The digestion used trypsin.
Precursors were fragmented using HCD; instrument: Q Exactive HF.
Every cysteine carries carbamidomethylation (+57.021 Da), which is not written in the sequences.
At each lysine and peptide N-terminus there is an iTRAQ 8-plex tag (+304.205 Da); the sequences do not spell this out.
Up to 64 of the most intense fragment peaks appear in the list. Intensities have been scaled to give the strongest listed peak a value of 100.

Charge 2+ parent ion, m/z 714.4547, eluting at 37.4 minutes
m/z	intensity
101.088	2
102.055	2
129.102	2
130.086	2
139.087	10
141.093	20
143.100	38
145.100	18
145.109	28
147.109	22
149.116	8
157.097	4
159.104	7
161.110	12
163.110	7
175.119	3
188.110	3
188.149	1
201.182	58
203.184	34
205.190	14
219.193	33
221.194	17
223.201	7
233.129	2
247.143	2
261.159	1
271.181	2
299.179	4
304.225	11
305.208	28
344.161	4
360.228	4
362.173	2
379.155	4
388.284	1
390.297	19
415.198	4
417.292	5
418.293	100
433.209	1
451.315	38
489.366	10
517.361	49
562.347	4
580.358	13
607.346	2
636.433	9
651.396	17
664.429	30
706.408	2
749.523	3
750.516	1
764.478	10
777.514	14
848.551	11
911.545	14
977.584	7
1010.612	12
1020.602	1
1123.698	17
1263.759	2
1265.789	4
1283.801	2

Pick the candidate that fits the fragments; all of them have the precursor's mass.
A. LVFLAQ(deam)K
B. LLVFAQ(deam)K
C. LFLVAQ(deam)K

Selected: A, LVFLAQ(deam)K.

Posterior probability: 99%
Peak assignments: 247.143 = VF internal | 261.159 = FL internal | 305.208 = intact tag | 360.228 = VFL internal | 390.297 = a1 | 418.293 = b1 | 451.315 = y1 | 489.366 = a2 | 517.361 = b2 | 562.347 = y2-H2O | 580.358 = y2 | 636.433 = a3 | 651.396 = y3 | 664.429 = b3 | 749.523 = a4 | 764.478 = y4 | 777.514 = b4 | 848.551 = b5 | 911.545 = y5 | 977.584 = b6 | 1010.612 = y6